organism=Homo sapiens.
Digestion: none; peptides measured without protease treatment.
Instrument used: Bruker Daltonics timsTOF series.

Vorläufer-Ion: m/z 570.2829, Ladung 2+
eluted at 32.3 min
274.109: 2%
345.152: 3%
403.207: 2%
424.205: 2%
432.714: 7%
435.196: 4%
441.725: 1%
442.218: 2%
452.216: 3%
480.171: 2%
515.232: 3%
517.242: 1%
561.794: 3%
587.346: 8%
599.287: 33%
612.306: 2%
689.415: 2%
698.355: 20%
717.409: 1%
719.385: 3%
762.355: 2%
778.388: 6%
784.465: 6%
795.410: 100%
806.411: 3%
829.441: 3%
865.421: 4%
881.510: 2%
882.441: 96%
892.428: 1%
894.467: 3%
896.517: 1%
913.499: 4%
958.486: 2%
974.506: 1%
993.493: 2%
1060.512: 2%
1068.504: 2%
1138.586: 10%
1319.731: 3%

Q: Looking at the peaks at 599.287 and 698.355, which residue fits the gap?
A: Subtraction gives 99.068, which matches the residue mass of valine (V) (99.068).

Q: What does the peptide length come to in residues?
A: The peptide has 9 residues.

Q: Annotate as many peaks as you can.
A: 452.22 y3, 599.29 y4, 698.36 y5, 795.41 y6, 882.44 y7, 441.73 y7(2+), 1068.50 y8, 345.15 b3, 958.49 b8, 435.20 y3-17, 778.39 y6-17, 865.42 y7-17, 432.71 y7-18(2+)

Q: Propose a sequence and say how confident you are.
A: AWSPVFRNY, 99%

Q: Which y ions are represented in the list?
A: y3, y4, y5, y6, y7 and y8.

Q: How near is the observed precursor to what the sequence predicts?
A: Taking 570.2853 as the calculated m/z, the error equals -4.1 ppm.